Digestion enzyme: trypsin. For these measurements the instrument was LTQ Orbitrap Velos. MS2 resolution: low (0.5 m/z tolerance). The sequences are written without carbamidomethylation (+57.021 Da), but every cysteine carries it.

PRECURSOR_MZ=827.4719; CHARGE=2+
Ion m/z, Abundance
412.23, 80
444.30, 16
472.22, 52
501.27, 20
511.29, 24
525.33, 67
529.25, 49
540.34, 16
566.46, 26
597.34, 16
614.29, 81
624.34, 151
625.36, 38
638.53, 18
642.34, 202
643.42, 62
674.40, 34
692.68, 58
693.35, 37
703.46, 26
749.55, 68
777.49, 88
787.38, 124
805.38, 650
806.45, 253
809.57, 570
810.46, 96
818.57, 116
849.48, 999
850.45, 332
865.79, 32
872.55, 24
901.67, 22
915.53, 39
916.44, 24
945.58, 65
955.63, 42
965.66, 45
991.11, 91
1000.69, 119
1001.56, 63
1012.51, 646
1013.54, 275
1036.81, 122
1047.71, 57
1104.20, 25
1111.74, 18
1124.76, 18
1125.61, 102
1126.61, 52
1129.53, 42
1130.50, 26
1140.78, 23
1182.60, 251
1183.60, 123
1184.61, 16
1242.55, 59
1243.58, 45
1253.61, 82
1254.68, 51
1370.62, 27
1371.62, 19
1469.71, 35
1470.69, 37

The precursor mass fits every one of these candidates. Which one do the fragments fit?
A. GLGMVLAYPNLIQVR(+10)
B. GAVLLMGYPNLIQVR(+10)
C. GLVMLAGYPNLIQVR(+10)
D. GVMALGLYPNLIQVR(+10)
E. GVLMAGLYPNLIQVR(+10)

Option E: GVLMAGLYPNLIQVR(+10). Per candidate, the matched b and y ions number 11 for A, 11 for B, 14 for C, 16 for D and 18 for E.

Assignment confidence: 0.99
Assigned peaks:
y(3): 412.23
b(5): 472.22
a(6): 501.27
b(6)-18: 511.29
y(4): 525.33
b(6): 529.25
a(7): 614.29
b(7)-18: 624.34
b(7)-18 iso1: 625.36
b(7): 642.34
b(7) iso1: 643.42
y(13)^2: 749.55
a(8): 777.49
b(8)-18: 787.38
b(8): 805.38
b(8) iso1: 806.45
p-18^2: 818.57
y(7): 849.48
y(7) iso1: 850.45
y(8): 1012.51
y(8) iso1: 1013.54
y(9): 1125.61
y(9) iso1: 1126.61
b(11): 1129.53
b(11) iso1: 1130.50
y(10): 1182.60
y(10) iso1: 1183.60
b(12): 1242.55
b(12) iso1: 1243.58
y(11): 1253.61
y(11) iso1: 1254.68
b(13): 1370.62
b(13) iso1: 1371.62
b(14): 1469.71
b(14) iso1: 1470.69